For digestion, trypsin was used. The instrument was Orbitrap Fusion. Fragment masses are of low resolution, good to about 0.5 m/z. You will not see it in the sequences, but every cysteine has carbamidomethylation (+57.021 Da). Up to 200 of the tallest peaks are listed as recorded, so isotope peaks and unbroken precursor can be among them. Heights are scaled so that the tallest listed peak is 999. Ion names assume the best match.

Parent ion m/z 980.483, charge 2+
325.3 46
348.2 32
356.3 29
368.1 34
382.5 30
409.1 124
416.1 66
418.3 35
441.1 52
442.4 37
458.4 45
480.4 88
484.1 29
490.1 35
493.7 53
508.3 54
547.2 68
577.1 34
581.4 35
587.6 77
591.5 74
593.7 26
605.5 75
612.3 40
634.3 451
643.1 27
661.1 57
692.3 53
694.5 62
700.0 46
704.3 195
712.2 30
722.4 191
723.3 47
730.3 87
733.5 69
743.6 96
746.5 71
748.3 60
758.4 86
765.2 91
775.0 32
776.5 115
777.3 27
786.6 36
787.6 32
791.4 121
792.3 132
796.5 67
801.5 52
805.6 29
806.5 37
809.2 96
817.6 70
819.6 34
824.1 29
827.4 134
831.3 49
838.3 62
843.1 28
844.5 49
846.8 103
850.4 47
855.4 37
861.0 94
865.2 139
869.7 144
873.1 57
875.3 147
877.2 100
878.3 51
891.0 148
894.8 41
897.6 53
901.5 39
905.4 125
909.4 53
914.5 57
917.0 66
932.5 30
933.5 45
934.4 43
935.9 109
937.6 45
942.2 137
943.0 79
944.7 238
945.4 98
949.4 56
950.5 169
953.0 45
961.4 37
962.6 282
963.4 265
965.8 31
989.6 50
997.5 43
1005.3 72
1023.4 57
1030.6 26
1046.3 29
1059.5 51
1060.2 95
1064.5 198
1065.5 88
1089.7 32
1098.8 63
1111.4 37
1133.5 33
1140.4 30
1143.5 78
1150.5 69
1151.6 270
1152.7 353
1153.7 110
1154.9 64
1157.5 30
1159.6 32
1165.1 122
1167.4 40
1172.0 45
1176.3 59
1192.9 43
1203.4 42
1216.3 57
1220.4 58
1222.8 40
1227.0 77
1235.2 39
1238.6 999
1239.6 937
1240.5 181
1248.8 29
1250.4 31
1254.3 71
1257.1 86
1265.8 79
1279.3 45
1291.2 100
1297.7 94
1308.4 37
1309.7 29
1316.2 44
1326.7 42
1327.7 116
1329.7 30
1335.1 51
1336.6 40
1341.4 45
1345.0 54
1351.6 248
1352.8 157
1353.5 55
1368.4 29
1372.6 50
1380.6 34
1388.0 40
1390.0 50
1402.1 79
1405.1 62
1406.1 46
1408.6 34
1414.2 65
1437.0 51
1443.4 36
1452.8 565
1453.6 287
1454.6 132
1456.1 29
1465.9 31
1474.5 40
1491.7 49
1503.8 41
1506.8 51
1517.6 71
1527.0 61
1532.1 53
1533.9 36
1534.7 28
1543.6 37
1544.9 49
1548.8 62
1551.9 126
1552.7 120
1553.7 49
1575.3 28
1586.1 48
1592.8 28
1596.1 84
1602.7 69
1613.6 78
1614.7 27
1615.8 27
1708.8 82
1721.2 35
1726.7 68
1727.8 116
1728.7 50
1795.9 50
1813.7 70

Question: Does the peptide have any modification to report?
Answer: No, there is none to report.

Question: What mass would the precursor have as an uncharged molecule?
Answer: Evaluating 2 × (m/z − 1.00728) gives 1958.951 Da.

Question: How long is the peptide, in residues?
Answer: 19 residues in total.

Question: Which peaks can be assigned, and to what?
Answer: 418.3 -> y4, 547.2 -> y5, 634.3 -> y6, 733.5 -> y7, 1064.5 -> y10, 1151.6 -> y11, 1238.6 -> y12, 1351.6 -> y13, 1452.8 -> y14, 1551.9 -> y15, 776.5 -> y15^2, 409.1 -> b4, 508.3 -> b5, 722.4 -> b7, 809.2 -> b8, 1326.7 -> b13, 1726.7 -> b17, 1133.5 -> y11-H2O, 704.3 -> b7-H2O, 791.4 -> b8-H2O, 1708.8 -> b17-H2O, 1795.9 -> b18-H2O, 694.5 -> a7, 480.4 -> a5 or y9-H2O^2, 723.3 -> b7 isotope, 1065.5 -> y10 isotope, 1239.6 -> y12 isotope, 1352.8 -> y13 isotope, 1453.6 -> y14 isotope, 1552.7 -> y15 isotope

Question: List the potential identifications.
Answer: GFGFVTLSSSDEVSEAISK
Confidence: 0.99

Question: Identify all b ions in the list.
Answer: b4, b5, b7, b8, b13 and b17.

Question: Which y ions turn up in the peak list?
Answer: y4, y5, y6, y7, y10, y11, y12, y13, y14 and y15.

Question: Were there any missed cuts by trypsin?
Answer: It has none.